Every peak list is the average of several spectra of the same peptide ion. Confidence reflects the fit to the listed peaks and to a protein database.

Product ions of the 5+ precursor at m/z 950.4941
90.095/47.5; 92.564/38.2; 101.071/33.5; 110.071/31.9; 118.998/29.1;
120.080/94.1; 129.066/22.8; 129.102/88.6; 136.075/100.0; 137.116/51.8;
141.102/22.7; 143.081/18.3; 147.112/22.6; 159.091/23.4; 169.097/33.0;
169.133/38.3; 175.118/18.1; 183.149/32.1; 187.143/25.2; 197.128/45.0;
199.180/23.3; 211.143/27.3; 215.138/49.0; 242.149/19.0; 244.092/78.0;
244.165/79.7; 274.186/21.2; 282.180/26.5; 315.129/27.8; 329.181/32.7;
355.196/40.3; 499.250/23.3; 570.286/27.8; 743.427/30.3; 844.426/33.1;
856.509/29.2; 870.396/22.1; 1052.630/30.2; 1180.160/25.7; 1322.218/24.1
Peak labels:
| m/z | ion |
|---|---|
| 147.112 | y1 +K |
| 244.165 | y2 +P |
| 743.427 | y7 |
| 856.509 | y8 +I |
| 1052.630 | y10 +PV |
| 129.066 | b2 +AG |
| 244.092 | b3 +D |
| 499.250 | b6 +IAA |
| 570.286 | b7 +A |
| 129.102 | y1-H2O |
| 355.196 | y3-H2O |
| 101.071 | a2 |
| 242.149 | internal AIG |
| 282.180 | internal API |
| 120.080 | immonium F |
Call: AGDIAAAIGLKDVTTGDTLC(+57.02)DPDAPIILERMEFPEPVISIAVEPK
Certainty: toss-up, 60%
Other candidates: none of these - toss-up, 40%

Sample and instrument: Sample: Escherichia coli. Peptide fragmentation: HCD.